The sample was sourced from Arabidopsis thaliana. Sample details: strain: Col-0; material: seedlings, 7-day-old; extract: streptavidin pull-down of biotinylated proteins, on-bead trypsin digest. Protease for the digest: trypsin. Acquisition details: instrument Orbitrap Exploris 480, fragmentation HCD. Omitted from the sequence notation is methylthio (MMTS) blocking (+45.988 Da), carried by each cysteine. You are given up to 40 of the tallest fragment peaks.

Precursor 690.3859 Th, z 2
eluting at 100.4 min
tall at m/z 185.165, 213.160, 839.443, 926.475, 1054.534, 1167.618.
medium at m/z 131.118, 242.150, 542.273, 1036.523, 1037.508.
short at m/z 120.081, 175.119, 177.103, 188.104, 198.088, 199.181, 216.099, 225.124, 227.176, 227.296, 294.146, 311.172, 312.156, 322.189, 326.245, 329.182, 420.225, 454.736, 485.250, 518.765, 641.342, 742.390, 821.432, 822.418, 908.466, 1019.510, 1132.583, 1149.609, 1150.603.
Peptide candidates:
1. VILQSPTVGYFR (99%)
Modified residues: none | Chemical formula: C65H102N16O17 | Calculated monoisotopic mass: 1378.7609 Da | Precursor mass error: -2.6 ppm | Matched intensity: 93% | Cleavages seen: 10 of 11 | Measured neutral mass: 1378.757 Da | Specificity: one end was not made by the enzyme | Order not shown by the fragments: V1-I2
Explained peaks: 926.48 = y8, 839.44 = y7, 185.17 = a2, 213.16 = b2, 1167.62 = y10, 1054.53 = y9, 242.15 = int. LQ, 1037.51 = y9-NH3, 542.27 = y4, 1036.52 = y9-H2O, 329.18 = int. LQS, 326.25 = b3, 518.77 = y9-H2O²⁺, 454.74 = y8-H2O²⁺, 420.23 = y7²⁺, 216.10 = int. QS, 742.39 = y6, 641.34 = y5, 175.12 = y1, 908.47 = y8-H2O, 1150.60 = y10-H2O iso1, 227.18 = int. IL, 1149.61 = y10-H2O, 198.09 = int. QS-H2O, 199.18 = int. IL-CO, 311.17 = int. LQS-H2O, 120.08 = immonium F, 822.42 = y7-NH3, 188.10 = int. QS-CO, 322.19 = y2, 821.43 = y7-H2O, 485.25 = y3